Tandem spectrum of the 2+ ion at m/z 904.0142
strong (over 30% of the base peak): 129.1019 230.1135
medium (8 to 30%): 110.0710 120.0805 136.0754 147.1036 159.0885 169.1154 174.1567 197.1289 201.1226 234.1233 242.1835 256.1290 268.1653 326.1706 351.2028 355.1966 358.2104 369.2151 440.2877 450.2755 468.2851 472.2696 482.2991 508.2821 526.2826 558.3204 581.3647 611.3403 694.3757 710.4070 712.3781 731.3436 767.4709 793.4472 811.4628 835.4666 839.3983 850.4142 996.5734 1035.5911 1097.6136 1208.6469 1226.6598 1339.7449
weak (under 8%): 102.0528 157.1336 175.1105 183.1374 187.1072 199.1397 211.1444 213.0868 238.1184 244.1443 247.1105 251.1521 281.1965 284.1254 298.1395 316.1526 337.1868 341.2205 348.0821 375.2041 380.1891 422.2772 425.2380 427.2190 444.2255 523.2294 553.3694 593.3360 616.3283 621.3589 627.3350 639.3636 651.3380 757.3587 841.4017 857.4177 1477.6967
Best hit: VPASLLETPIDLSLKPN
Chance of being right: 99%
Other candidates: none in contention
Mods: none
Explained intensity: 48%
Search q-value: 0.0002
Specificity: one end was not made by the enzyme
Peak identities:
230.1135	y2+
996.5734	y9+
1097.6136	y10+
1226.6598	y11+
811.4628	b8+
369.2151	PASL internal
482.2991	PASLL internal
358.2104	y3+
1339.7449	y12+
710.4070	b7+
793.4472	b8-H2O+
611.3403	PASLLE internal
326.1706	PID internal
197.1289	b2+
256.1290	PAS internal
440.2877	a5+
468.2851	b5+
450.2755	b5-H2O+
355.1966	b4+
1208.6469	y11-H2O+
581.3647	b6+
526.2826	PIDLS internal
268.1653	b3+
558.3204	y5+
213.0868	y2-NH3+
553.3694	a6+
298.1395	DLS-H2O internal
238.1184	PAS-H2O internal
337.1868	b4-H2O+
427.2190	TPID internal
316.1526	DLS internal

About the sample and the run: The proteins were cleaved with trypsin.